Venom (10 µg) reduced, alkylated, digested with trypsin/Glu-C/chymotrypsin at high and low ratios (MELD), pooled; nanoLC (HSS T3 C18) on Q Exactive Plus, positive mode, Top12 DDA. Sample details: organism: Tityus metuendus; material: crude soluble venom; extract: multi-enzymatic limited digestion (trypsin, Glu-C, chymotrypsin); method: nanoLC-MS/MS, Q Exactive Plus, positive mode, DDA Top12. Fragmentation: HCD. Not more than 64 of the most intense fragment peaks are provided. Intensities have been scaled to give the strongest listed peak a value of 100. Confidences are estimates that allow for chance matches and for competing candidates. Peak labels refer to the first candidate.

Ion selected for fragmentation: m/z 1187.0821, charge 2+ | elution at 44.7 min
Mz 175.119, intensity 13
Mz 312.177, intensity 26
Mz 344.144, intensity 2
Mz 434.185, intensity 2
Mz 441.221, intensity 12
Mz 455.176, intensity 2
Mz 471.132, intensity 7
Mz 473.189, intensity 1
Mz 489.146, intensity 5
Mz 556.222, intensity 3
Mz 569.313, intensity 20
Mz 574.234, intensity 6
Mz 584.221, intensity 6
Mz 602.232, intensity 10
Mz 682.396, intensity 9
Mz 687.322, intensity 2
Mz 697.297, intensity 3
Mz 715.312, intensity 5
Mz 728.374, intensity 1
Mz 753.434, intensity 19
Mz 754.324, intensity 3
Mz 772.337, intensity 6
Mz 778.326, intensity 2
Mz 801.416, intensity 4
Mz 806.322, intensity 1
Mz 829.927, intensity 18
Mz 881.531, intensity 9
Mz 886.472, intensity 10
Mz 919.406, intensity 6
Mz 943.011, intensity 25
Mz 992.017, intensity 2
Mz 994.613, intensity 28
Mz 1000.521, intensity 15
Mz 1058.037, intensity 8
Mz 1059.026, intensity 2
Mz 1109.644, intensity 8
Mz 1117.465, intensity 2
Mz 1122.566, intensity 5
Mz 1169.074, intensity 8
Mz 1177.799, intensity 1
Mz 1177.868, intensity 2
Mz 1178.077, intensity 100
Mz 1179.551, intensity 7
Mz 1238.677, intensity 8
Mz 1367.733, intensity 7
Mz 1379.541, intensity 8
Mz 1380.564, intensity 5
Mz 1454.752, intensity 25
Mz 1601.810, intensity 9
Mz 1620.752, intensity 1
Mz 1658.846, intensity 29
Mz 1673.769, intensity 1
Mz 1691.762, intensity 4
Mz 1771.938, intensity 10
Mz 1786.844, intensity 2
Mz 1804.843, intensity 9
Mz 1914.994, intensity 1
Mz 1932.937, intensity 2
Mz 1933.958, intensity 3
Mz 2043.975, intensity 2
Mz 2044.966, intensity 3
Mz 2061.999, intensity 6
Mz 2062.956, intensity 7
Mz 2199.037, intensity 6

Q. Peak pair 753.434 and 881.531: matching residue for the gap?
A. The match is lysine (K): gap 128.097, residue mass 128.095.

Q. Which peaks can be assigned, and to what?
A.
prec-H2O²⁺ 1178.077
y14 1658.846
y8 994.613
y2 312.177
y16²⁺ 943.011
y12 1454.752
y4 569.313
y6 753.434
y14²⁺ 829.927
y17²⁺ 1000.521
y1 175.119
y3 441.221
b5 602.232
y15 1771.938
y15²⁺ 886.472
y5 682.396
y13 1601.810
y7 881.531
b16 1804.843
b12 1379.541
y18²⁺ 1058.037
y9 1109.644
y10 1238.677
y11 1367.733
b4-H2O 471.132
b5-H2O 584.221
b8 919.406
b18 2061.999
b19 2199.037
a5 574.234
b7 772.337
y19²⁺ 1122.566
b4 489.146
b6 715.312
y13²⁺ 801.416
b15 1691.762
b18-NH3 2044.966
b6-H2O 697.297
b7-H2O 754.324
b18-H2O 2043.975
b17 1932.937
int DDL 344.144
y17-NH3²⁺ 992.017
b10-H2O 1117.465
b16-H2O 1786.844
a6 687.322
int EDDL 473.189
b15-H2O 1673.769

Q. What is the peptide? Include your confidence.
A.
#1 EEDDLLGFSEEDLKAIKEHR (confidence 0.99)